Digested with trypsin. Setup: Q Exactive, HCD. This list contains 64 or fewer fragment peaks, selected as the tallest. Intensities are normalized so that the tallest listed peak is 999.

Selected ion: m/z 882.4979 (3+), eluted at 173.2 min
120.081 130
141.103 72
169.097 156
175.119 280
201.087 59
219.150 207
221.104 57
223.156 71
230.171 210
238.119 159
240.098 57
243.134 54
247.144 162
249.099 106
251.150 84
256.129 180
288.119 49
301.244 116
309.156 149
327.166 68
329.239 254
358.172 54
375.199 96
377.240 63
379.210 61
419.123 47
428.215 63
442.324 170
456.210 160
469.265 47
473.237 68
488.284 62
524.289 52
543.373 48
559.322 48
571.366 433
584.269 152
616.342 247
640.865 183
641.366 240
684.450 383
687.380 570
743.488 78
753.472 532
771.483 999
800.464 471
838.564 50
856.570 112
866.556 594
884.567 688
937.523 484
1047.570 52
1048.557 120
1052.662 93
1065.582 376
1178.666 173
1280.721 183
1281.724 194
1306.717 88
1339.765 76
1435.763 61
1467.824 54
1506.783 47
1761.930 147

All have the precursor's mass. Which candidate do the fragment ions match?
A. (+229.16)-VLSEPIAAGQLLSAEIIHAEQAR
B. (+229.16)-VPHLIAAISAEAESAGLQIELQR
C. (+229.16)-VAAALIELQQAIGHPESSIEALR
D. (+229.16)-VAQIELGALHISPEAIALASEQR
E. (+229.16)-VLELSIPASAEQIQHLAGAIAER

Option E.

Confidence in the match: almost certain
Annotation:
ion	m/z
y1	175.12
y3	375.20
y4	488.28
y5	559.32
y6	616.34
y7	687.38
y8	800.46
y9	937.52
y9^2+	469.27
y10	1065.58
y11	1178.67
y12	1306.72
y13	1435.76
y17	1761.93
b1	329.24
b2	442.32
b3	571.37
b4	684.45
b5	771.48
b6	884.57
b8	1052.66
b11	1339.77
b12	1467.82
y3-17	358.17
y10-18	1047.57
y10-17	1048.56
y10-18^2+	524.29
b5-18	753.47
b6-18	866.56
a1	301.24
a3	543.37
a5	743.49
a6	856.57
int. PA-28	141.10
int. PA	169.10
int. AE	201.09
int. HL-28	223.16
int. PAS-18	238.12
int. LE	243.13
int. HL	251.15
int. PAS	256.13
int. SAE	288.12
int. PASA	327.17
int. IQH	379.21
int. PASAE	456.21
int. PASAEQ	584.27
whole tag	230.17